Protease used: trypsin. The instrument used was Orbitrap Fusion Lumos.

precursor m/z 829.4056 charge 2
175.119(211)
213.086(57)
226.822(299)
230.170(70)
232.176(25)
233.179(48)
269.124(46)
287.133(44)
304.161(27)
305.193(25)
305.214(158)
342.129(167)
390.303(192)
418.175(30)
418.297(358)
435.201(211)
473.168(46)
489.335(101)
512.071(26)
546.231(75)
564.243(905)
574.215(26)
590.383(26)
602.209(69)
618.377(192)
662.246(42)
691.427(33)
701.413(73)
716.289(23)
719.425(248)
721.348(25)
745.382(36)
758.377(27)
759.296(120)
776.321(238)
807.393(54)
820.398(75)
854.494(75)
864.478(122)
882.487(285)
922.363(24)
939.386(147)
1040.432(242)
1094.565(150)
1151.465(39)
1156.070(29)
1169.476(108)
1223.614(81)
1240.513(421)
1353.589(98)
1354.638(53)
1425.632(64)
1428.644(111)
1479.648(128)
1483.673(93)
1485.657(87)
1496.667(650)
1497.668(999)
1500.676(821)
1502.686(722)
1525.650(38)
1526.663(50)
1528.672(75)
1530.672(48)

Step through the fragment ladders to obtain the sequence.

The precursor at m/z 829.4056 with charge 2+ has a neutral mass of 1656.797 Da.

y ladder, read from the C-terminal end, beginning with water plus a proton (19.018):
y1 175.119: +156.101 = R
y2 304.161: +129.042 = E
y3 435.201: +131.040 = M
y4 564.243: +129.042 = E
y6 776.321: +212.078 = maybe D + P; order not shown
y7 939.386: +163.065 = Y
y8 1040.432: +101.046 = T
y9 1169.476: +129.044 = E
y10 1240.513: +71.037 = A
Taking the last y ion from MH+ leaves 417.29 = L/I with the terminal +304.21

b fragments, read from the N-terminus, starting with one proton (1.007):
b1 418.297: +417.290 = L/I with the terminal +304.21
b2 489.335: +71.038 = A
b3 618.377: +129.042 = E
b4 719.425: +101.048 = T
b5 882.487: +163.062 = Y
b7 1094.565: +212.078 = maybe D + P; order not shown
b8 1223.614: +129.049 = E
b9 1354.638: +131.024 = M
(MH+ - H2O) less the final b ion: 285.16 = maybe E + R, or V + W; order not shown

What the steps support is [TMTpro]-LAETY[212.078 Da]EMER; they leave the rest open. Each L may be isoleucine.

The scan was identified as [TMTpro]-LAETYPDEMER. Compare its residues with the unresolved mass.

- PD: calculated 212.080, observed 212.078
Whole peptide: calculated 1656.799 Da, measured 1656.797.

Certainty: near certain
Peak identities:
y1+: 175.119
PD internal: 213.086
y2-NH3+: 287.133
y2+: 304.161
whole tag: 305.214
PDE internal: 342.129
a1+: 390.303
y3-NH3+: 418.175
b1+: 418.297
y3+: 435.201
PDEM internal: 473.168
b2+: 489.335
y4-H2O+: 546.231
y4+: 564.243
a3+: 590.383
PDEME internal: 602.209
b3+: 618.377
y5-NH3+: 662.246
a4+: 691.427
b4-H2O+: 701.413
b4+: 719.425
y6-NH3+: 759.296
y6+: 776.321
precursor-H2O++: 820.398
a5+: 854.494
b5-H2O+: 864.478
b5+: 882.487
y7-NH3+: 922.363
y7+: 939.386
y8+: 1040.432
b7+: 1094.565
y9-H2O+: 1151.465
y9+: 1169.476
b8+: 1223.614
y10+: 1240.513
b9+: 1354.638